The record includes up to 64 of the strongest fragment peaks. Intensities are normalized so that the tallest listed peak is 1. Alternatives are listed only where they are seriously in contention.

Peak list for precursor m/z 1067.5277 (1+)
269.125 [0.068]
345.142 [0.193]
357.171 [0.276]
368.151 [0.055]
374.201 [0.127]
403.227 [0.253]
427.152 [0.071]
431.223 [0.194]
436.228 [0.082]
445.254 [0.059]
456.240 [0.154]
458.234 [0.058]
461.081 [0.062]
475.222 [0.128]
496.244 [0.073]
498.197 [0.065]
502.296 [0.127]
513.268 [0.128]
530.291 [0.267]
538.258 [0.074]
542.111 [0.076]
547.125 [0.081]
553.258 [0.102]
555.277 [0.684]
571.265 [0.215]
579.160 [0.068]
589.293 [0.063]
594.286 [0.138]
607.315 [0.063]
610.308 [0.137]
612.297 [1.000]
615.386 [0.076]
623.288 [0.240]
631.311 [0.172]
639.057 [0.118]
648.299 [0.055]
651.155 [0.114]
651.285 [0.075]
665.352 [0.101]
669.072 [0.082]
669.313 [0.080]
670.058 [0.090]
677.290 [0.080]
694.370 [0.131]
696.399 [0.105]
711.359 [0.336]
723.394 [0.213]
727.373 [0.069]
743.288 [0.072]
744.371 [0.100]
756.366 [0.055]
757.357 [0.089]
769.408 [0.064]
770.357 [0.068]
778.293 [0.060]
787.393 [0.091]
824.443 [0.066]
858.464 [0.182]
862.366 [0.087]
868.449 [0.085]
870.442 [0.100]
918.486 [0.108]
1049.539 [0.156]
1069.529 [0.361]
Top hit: NEIVGPLYY
Confidence in the match: 99%
Other possibilities: none close
Mods: none
Elemental formula: C51H74N10O15
Calculated monoisotopic mass: 1066.5335 Da
Precursor mass error: -12.3 ppm
Intensity explained: 43%
Cleavages seen: 6 of 8
Source protein: TBC1 domain family member 13 (TBC1D13, Q9NVG8)
Protein positions: 232-240
Protein's organism: Homo sapiens
Precursor neutral mass: 1066.520 Da
Residues the ladder does not order: N1-E2
Assignments: 345.142 -> y(2) | 458.234 -> y(3) | 555.277 -> y(4) | 612.297 -> y(5) | 711.359 -> y(6) | 824.443 -> y(7) | 357.171 -> b(3) | 456.240 -> b(4) | 513.268 -> b(5) | 610.308 -> b(6) | 723.394 -> b(7) | 496.244 -> b(5)-NH3 | 868.449 -> b(8)-H2O | 1049.539 -> parent-H2O | 374.201 -> internal-PLY | 431.223 -> internal-GPLY

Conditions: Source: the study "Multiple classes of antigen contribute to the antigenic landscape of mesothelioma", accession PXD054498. Origin (species): Homo sapiens. The sample: material: pleural effusion cells; clinical group: epithelioid malignant pleural mesothelioma; extract: HLA class I peptides (W6/32 immunoprecipitation). Protease treatment was omitted before the peptides were measured. Note that the instrument was Bruker Daltonics timsTOF series.